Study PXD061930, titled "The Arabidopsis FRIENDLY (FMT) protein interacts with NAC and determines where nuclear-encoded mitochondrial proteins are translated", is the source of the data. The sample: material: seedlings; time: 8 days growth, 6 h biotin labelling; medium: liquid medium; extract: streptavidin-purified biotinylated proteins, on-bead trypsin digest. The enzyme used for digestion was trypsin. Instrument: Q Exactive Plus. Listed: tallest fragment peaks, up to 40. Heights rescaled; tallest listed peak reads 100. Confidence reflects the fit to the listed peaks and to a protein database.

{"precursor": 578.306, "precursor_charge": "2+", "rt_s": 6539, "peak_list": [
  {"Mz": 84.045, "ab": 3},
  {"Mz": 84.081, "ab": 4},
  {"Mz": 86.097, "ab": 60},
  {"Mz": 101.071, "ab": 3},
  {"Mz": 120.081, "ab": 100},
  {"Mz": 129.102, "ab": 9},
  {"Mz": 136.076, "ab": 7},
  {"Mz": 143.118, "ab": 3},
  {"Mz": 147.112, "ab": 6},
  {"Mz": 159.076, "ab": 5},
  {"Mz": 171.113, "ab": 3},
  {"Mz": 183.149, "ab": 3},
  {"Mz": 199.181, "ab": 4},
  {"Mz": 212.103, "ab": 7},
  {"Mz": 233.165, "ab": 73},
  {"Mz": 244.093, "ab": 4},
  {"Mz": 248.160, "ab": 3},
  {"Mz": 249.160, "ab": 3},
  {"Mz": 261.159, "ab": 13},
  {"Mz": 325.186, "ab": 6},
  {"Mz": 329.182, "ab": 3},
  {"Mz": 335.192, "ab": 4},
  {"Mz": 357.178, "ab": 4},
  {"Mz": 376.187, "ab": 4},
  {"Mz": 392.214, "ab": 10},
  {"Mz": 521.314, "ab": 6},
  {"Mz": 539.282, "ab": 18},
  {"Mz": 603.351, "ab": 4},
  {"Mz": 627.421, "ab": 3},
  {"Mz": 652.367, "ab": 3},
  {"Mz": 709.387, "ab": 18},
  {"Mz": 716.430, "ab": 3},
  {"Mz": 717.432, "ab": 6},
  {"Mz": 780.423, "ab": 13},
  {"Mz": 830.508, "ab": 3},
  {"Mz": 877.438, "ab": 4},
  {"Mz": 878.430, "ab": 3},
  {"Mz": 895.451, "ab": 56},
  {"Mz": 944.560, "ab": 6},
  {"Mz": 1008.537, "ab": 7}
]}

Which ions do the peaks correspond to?
84.081 → imm. K-NH3
86.097 → imm. L/I
120.081 → imm. F
129.102 → y1-H2O
143.118 → internal GI-CO
147.112 → y1
171.113 → internal GI
233.165 → a2
244.093 → internal N(deam)AG
248.160 → y2
261.159 → b2
335.192 → y3
357.178 → internal LN(deam)AG
376.187 → b3
392.214 → y4
539.282 → y5
652.367 → y6
709.387 → y7
780.423 → y8
877.438 → y9-H2O
878.430 → y9-NH3
895.451 → y9
1008.537 → y10

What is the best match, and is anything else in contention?
FLN(deam)AGIFGSTK
Confidence in the match: firm

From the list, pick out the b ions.
b2 and b3.

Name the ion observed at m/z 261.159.
The peak at m/z 261.159 is assigned to b2, which represents the first 2 residues (FL), charge 1+.